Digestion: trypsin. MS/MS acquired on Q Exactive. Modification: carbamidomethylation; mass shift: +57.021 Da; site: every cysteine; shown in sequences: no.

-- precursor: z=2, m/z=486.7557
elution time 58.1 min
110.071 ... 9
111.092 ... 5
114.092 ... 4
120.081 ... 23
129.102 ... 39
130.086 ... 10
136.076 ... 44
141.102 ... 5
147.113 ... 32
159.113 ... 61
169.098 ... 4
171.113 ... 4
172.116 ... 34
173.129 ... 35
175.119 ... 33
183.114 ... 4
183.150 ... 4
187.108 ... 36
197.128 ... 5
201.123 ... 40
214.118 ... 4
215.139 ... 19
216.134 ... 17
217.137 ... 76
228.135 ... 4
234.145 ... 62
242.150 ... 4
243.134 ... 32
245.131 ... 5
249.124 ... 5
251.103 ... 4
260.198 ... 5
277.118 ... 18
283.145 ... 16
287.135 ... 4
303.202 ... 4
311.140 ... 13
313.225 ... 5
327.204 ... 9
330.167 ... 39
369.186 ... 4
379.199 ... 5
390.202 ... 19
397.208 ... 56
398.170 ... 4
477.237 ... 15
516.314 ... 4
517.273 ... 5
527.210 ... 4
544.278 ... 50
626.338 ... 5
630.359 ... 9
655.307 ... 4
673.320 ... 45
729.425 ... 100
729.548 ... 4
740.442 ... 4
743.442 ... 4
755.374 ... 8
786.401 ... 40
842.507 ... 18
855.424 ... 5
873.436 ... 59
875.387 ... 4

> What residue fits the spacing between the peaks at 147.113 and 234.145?
They sit 87.032 apart, and that matches serine (S) (residue mass 87.032).

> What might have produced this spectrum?
VSLEFYSK
Estimated confidence: secure, 99%

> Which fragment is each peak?
immonium F: 120.081
y1-H2O: 129.102
y1-NH3: 130.086
immonium Y: 136.076
y1: 147.113
a2: 159.113
b2-H2O: 169.098
SL-CO internal: 173.129
SL-H2O internal: 183.114
b2: 187.108
SL internal: 201.123
LE-CO internal: 215.139
y2-H2O: 216.134
y2: 234.145
LE internal: 243.134
EF-CO internal: 249.124
YS internal: 251.103
EF internal: 277.118
FY-CO internal: 283.145
FY internal: 311.140
SLE internal: 330.167
y3-H2O: 379.199
LEF internal: 390.202
y3: 397.208
FYS internal: 398.170
SLEF internal: 477.237
EFYS internal: 527.210
y4: 544.278
y5-H2O: 655.307
y5: 673.320
y6: 786.401
y7-H2O: 855.424
y7: 873.436

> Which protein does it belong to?
Lactoylglutathione lyase (GLX1, Q42891), residues 40 to 47.